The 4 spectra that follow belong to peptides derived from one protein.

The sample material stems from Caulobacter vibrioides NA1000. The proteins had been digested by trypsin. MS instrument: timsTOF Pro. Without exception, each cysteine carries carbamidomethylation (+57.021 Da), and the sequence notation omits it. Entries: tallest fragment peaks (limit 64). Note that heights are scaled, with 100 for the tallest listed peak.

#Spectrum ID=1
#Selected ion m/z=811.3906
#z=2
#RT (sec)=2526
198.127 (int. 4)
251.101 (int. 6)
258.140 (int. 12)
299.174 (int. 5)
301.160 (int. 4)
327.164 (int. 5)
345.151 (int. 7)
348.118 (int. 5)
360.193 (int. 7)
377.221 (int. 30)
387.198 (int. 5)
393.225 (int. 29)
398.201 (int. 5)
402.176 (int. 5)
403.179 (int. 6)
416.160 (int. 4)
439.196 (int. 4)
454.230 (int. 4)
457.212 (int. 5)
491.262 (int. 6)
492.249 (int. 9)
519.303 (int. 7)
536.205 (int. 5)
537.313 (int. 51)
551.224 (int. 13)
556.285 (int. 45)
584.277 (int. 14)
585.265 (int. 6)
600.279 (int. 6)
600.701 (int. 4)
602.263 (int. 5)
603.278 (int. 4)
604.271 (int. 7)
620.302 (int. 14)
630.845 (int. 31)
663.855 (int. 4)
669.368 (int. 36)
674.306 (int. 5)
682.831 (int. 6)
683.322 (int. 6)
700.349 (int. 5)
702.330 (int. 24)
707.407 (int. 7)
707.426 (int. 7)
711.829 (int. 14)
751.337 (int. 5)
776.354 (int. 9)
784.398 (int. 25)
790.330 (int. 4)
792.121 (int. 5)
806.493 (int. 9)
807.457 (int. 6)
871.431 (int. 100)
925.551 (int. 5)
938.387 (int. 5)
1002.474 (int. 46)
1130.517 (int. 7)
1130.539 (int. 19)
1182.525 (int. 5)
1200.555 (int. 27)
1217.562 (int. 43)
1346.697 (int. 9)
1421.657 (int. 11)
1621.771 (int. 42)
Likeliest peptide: SIGFSQMSDIYAFR, very strong, 99%
Fragment annotation: 258.140 b3, 387.198 b4-H2O, 393.225 y3, 492.249 b5, 556.285 y4, 600.279 y10-H2O^2, 603.278 b6-NH3, 620.302 b6, 669.368 y5, 674.306 y11-NH3^2, 682.831 y11^2, 702.330 y12-H2O^2, 751.337 b7, 784.398 y6, 871.431 y7, 1002.474 y8, 1130.539 y9, 1200.555 y10-NH3, 1217.562 y10, 1421.657 y12, 1621.771 precursor

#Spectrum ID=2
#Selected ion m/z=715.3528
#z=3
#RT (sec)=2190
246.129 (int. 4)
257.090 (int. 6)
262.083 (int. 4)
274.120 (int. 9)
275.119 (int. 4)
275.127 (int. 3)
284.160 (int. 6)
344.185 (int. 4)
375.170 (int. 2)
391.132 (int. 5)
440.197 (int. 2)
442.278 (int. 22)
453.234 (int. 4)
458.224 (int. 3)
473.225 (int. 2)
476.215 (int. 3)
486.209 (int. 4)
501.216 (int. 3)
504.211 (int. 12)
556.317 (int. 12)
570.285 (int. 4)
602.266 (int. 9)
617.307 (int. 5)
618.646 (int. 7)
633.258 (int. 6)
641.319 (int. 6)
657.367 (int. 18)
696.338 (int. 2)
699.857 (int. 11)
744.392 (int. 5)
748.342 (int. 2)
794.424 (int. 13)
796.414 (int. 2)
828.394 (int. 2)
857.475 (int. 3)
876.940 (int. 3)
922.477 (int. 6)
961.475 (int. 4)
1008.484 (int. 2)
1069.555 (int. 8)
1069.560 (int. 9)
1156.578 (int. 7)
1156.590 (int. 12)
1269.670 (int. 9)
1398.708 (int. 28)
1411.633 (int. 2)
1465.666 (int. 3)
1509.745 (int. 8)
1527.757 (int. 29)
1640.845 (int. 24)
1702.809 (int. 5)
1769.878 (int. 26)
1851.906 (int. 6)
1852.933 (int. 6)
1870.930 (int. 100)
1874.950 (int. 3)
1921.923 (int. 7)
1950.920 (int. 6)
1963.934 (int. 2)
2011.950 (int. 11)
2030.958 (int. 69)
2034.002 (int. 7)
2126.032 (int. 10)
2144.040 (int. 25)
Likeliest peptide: ICTELEELSFQHTNPVAR, very strong, 99%
Fragment annotation: 246.129 a2, 262.083 internal-CT, 274.120 b2, 375.170 b3, 442.278 y4, 453.234 y8-NH3^2, 473.225 internal-TELE, 476.215 a4, 501.216 internal-ELEE, 504.211 b4, 556.317 y5, 570.285 y10-NH3^2, 657.367 y6, 699.857 y12^2, 794.424 y7, 876.940 y15-NH3^2, 922.477 y8, 1069.555 y9, 1156.590 y10, 1269.670 y11, 1398.708 y12, 1509.745 y13-H2O, 1527.757 y13, 1640.845 y14, 1769.878 y15, 1852.933 y16-H2O, 1870.930 y16, 2030.958 y17, 2144.040 precursor

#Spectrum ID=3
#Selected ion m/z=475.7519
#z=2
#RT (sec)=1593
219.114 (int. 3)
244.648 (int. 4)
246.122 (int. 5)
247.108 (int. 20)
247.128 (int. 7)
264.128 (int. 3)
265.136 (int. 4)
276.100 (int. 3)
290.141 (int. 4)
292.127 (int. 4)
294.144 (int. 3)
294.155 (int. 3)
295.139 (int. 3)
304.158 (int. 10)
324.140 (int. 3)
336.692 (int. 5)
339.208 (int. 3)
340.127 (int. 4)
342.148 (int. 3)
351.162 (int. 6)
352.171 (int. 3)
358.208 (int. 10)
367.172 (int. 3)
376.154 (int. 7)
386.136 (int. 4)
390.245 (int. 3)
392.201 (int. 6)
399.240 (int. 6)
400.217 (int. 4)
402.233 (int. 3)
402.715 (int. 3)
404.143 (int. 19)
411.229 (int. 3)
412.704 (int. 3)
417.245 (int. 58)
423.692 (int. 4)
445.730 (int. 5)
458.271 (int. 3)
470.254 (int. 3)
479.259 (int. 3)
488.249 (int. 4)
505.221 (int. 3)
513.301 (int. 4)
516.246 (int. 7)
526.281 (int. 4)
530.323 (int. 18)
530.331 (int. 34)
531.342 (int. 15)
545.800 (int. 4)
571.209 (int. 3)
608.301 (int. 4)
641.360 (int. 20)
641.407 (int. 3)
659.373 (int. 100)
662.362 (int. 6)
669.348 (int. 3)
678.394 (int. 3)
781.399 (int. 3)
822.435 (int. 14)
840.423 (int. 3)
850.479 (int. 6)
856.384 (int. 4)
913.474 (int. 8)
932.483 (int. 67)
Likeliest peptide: QYELIER, very strong, 99%
Fragment annotation: 292.127 b2, 304.158 y2, 399.240 y3-H2O, 400.217 y3-NH3, 402.715 y6-H2O^2, 404.143 b3-NH3, 417.245 y3, 513.301 y4-NH3, 516.246 b4-H2O, 530.331 y4, 641.360 y5-H2O, 659.373 y5, 822.435 y6

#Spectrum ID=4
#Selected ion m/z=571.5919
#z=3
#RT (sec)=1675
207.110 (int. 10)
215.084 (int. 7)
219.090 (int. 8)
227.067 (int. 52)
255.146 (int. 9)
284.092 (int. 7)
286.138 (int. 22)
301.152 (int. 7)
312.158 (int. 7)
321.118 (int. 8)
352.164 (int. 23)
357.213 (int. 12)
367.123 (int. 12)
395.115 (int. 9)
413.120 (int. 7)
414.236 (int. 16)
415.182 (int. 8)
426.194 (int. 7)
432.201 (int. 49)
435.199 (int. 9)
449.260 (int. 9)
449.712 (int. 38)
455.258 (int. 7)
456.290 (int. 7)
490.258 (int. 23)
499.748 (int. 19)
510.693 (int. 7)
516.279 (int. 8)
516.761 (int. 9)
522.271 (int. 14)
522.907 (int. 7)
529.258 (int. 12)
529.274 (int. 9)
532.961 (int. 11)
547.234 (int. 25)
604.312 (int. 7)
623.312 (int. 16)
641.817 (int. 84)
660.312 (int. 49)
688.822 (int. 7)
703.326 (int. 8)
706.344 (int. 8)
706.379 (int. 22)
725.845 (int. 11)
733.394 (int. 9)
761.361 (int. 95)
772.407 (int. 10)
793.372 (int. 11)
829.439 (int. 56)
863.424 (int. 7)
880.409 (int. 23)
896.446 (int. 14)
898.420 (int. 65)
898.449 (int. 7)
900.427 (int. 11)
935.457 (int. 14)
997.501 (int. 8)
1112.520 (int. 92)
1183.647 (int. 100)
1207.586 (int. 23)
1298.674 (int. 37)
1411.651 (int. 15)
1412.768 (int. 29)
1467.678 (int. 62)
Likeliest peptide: EDGEGLDVHTIDCPR, very strong, 99%
Fragment annotation: 227.067 b2-H2O, 255.146 y2-NH3, 284.092 b3-H2O, 286.138 internal-GLD, 352.164 internal-DVH, 415.182 y3-NH3, 432.201 y3, 449.712 y7^2, 547.234 y4, 641.817 y11^2, 660.312 y5, 706.344 y12^2, 725.845 y13-H2O^2, 761.361 y6, 880.409 y7-H2O, 898.420 y7, 997.501 y8, 1112.520 y9, 1207.586 y10-H2O, 1411.651 y12
Likely also present: DGKLDPVIGRDEEIR (3+), giving 301.152 b3, 414.236 b4, 529.258 b5, 1183.647 y10, 1298.674 y11

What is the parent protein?
GTP pyrophosphokinase rsh (spoT, A0A0H3C9W6).

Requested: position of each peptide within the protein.
QYELIER (23-29), ICTELEELSFQHTNPVAR (198-215), SIGFSQMSDIYAFR (271-284), EDGEGLDVHTIDCPR (625-639).

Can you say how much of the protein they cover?
The sequence coverage is 54 of 742 residues, equal to 7%.